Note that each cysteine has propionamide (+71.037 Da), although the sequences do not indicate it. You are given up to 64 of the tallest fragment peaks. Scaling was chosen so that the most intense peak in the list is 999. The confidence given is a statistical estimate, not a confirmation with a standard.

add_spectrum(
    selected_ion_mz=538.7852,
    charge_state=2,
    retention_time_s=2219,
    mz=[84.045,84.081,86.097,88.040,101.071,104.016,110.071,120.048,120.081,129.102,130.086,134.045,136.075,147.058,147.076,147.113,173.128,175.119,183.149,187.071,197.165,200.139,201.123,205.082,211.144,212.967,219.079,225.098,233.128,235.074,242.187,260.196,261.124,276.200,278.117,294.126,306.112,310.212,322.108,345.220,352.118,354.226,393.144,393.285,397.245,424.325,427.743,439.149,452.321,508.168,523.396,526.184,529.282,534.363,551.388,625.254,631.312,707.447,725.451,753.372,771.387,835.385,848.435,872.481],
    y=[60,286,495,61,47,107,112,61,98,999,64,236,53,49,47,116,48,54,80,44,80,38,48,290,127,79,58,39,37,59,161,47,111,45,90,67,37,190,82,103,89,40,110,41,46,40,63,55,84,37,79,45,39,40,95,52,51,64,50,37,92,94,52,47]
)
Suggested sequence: KIPIVSSM(ox)AD - 99%
Elemental formula: C46H81N11O16S; Error: -2.3 ppm; Intensity explained: 50%; Neutral mass: 1075.556 Da; Peptide ends: one end was not made by the enzyme; Order not shown by the fragments: K1-I2, P3-I4
Fragment annotation: 84.08 (K-NH3 immonium), 86.10 (L/I immonium), 88.04 (D immonium), 134.05 (y1), 187.07 (y2-H2O), 205.08 (y2), 242.19 (b2), 276.20 (b5 2+), 306.11 (int. SM(ox)A), 310.21 (int. PIV), 322.11 (int. SSM(ox)), 352.12 (y3), 354.23 (b7-H2O 2+), 393.14 (int. SSM(ox)A), 397.25 (int. PIVS), 424.33 (a4), 427.74 (b8-H2O 2+), 439.15 (y4), 452.32 (b4), 508.17 (y5-H2O), 523.40 (a5), 526.18 (y5), 534.36 (b5-NH3), 551.39 (b5), 625.25 (y6), 631.31 (int. PIVSSM(ox)), 707.45 (b7-H2O), 725.45 (b7), 771.39 (y8-CH4SO), 835.39 (y8), 872.48 (b8)

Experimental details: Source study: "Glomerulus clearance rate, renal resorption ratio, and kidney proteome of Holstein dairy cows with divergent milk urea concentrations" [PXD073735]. Taxonomy: Bos taurus. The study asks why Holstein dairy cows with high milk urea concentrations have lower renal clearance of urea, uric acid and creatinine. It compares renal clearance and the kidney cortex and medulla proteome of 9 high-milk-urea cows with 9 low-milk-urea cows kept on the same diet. Sample conditions: strain: German Holstein; material: kidney cortex and medulla; medium: total mixed ration, 15% crude protein. The protease used was trypsin. Tandem mass spectra were obtained on Q Exactive HF.